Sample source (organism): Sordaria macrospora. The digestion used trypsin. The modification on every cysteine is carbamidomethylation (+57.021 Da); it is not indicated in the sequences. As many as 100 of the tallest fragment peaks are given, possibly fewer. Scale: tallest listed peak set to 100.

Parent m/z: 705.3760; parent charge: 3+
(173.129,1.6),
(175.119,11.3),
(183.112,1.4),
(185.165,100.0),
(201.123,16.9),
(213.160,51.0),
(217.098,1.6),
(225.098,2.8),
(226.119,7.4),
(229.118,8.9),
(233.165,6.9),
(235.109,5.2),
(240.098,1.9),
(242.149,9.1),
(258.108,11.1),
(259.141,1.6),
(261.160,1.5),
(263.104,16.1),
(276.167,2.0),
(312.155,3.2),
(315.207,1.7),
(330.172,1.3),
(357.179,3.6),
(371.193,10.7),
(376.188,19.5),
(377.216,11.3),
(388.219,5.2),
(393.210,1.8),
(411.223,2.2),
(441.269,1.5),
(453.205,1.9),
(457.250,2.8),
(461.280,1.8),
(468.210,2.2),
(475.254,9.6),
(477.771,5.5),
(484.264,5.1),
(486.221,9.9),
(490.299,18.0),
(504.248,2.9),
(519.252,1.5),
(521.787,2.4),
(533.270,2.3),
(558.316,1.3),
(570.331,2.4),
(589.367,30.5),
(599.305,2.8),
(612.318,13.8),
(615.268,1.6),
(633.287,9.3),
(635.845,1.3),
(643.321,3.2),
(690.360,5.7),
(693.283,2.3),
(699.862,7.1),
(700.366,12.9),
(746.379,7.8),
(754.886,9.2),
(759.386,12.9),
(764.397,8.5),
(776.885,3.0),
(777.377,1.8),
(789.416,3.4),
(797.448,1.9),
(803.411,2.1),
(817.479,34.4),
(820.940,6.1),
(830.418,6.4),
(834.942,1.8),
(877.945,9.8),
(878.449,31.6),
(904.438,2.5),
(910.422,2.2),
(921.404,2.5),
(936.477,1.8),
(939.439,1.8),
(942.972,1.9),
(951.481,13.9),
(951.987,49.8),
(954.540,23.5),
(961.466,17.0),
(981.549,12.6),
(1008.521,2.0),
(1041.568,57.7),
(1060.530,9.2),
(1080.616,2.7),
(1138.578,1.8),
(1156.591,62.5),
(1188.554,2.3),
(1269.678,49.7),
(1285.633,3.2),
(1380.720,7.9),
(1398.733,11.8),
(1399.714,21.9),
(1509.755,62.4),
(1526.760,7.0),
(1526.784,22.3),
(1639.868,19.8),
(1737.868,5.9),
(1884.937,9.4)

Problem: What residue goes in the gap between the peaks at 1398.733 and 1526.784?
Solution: gap=128.051; residue=glutamine (Q); residue mass=128.059

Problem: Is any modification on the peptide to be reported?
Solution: No, none.

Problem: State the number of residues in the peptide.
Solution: 18 residues.

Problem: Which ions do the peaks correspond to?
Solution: {"175.119": "y1 +R", "276.167": "y2 +T", "377.216": "y3 +T", "490.299": "y4 +L", "589.367": "y5 +V", "817.479": "y7 +ID", "954.540": "y8 +H", "477.771": "y8^2", "1041.568": "y9 +S", "1156.591": "y10 +D", "1269.678": "y11 +I", "1398.733": "y12 +E", "699.862": "y12^2", "1526.784": "y13 +Q", "1639.868": "y14 +I", "877.945": "y15^2 +D", "951.481": "y16^2 +F", "213.160": "b2 +VL", "475.254": "b4 +FD", "259.141": "y2-NH3", "1138.578": "y10-H2O", "1380.720": "y12-H2O", "1509.755": "y13-NH3", "754.886": "y13-H2O^2", "1737.868": "y15-NH3", "1884.937": "y16-NH3", "942.972": "y16-NH3^2", "457.250": "b4-H2O", "570.331": "b5-H2O", "185.165": "a2", "201.123": "int. DI-CO", "225.098": "int. SH", "229.118": "int. DI", "233.165": "int. LF-CO", "235.109": "int. FD-CO", "240.098": "int. QE-H2O", "242.149": "int. IQ", "258.108": "int. QE", "261.160": "int. LF", "263.104": "int. FD", "357.179": "int. DIQ", "371.193": "int. IQE", "376.188": "int. LFD", "441.269": "int. IDVL", "486.221": "int. DIQE", "504.248": "int. FDIQ"}

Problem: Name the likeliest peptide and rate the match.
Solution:
1) VLFDIQEIDSHIDVLTTR: 99%

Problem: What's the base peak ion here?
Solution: Peak m/z 185.165 -> a2: the first 2 residues (VL), charge 1+, minus CO.

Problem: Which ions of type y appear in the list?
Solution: y1, y2, y3, y4, y5, y7, y8, y9, y10, y11, y12, y13, y14, y15 and y16.